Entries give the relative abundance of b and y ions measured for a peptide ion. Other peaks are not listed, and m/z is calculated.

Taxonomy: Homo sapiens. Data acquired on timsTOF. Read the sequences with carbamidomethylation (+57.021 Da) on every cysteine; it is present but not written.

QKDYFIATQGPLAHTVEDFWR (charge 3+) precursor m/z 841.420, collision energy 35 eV
(685.846; 1.00) y_11++
(836.428; 0.98) b_15++
(1133.550; 0.94) y_19++
(576.788; 0.83) b_10++
(545.259; 0.77) y_8++
(580.778; 0.75) y_9++
(1007.997; 0.74) b_18++
(508.267; 0.73) y_3
(851.405; 0.66) y_6
(1081.531; 0.64) b_19++
(866.441; 0.61) b_7
(994.505; 0.58) y_17++
(682.320; 0.57) b_5
(828.910; 0.55) y_14++
(920.971; 0.55) y_16++
(1076.036; 0.53) y_18++
(1089.511; 0.48) y_8
(625.314; 0.47) b_11++
(778.386; 0.44) y_13++
(952.452; 0.42) y_7
(535.251; 0.40) b_4
(864.429; 0.39) y_15++
(1362.705; 0.39) b_12
(1370.685; 0.38) y_11
(1427.707; 0.35) y_12
(1152.568; 0.26) b_10
(681.856; 0.23) b_12++
(1570.801; 0.18) b_14
(795.404; 0.17) b_6

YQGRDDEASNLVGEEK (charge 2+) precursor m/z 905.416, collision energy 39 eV
(1348.613; 1.00) b_12
(462.219; 0.57) y_4
(1249.544; 0.41) b_11
(1663.719; 0.33) b_15
(1136.460; 0.24) b_10

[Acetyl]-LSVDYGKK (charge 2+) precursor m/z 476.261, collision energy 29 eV
(709.388; 1.00) y_6
(796.420; 0.78) y_7
(610.320; 0.73) y_5
(495.293; 0.43) y_4
(243.134; 0.35) b_2
(332.229; 0.32) y_3
(275.208; 0.20) y_2
(677.314; 0.16) b_6
(620.293; 0.12) b_5
(457.229; 0.07) b_4

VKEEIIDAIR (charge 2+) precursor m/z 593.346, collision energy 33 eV
(829.478; 1.00) y_7
(958.520; 0.98) y_8
(587.351; 0.92) y_5
(599.340; 0.87) b_5
(357.213; 0.68) b_3
(474.267; 0.65) y_4
(700.435; 0.62) y_6
(359.240; 0.54) y_3
(1086.615; 0.51) y_9
(288.203; 0.41) y_2
(228.171; 0.41) b_2
(712.424; 0.37) b_6
(486.256; 0.35) b_4
(827.451; 0.29) b_7
(1011.572; 0.20) b_9
(898.488; 0.15) b_8